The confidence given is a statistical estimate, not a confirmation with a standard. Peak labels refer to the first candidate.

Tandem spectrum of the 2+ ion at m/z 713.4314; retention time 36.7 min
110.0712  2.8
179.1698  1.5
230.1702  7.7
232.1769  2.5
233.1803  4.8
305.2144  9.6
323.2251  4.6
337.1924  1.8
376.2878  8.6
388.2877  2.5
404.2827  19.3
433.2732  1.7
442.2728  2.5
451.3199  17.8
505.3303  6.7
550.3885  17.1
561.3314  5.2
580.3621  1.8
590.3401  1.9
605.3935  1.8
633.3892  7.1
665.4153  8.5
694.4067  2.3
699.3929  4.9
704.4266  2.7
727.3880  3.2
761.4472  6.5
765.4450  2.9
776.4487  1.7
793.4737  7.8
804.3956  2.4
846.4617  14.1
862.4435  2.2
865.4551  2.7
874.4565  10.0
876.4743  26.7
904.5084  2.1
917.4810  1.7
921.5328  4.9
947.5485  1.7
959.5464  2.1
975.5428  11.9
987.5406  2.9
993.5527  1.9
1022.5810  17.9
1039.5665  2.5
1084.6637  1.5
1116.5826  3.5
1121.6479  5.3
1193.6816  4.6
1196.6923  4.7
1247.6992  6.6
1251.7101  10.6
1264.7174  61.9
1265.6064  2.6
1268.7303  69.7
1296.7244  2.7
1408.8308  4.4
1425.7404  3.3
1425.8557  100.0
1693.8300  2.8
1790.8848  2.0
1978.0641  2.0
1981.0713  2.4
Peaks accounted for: {"y1+": 451.32, "y2+": 550.39, "y3+": 665.42, "y4+": 793.47, "y5+": 921.53, "y6+": 1022.58, "b1+": 404.28, "b2+": 505.33, "b3+": 633.39, "b4+": 761.45, "b5+": 876.47, "b6+": 975.54, "y4-NH3+": 776.45, "y5-NH3+": 904.51, "a1+": 376.29, "a3+": 605.39, "a6+": 947.55, "prec-H2O++": 704.43, "prec+": 1425.86, "intact tag": 305.21}
Proposed peptide: (tmtpro)-VTQQDVK(tmtpro) - confident
Modifications: a TMTpro tag on the N-terminus and a TMTpro tag on K7
Calculated monoisotopic mass: 1424.8484 Da
Mass error: -0.1 ppm
Share of listed intensity explained: 49%
Protein: Radixin (Rdx, Q5PQK5)
Organism: Rattus norvegicus
Observed mass: 1424.848 Da

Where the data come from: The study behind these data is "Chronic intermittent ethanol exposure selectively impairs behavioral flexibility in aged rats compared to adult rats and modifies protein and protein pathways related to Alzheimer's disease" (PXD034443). Source species: Rattus norvegicus. Experimental condition: material: hippocampus; time: aged (70 weeks old at start); tmt mix: ethanol gavage and water gavage rats; fraction: 2. Digest: trypsin. Analysis was carried out on Q Exactive HF.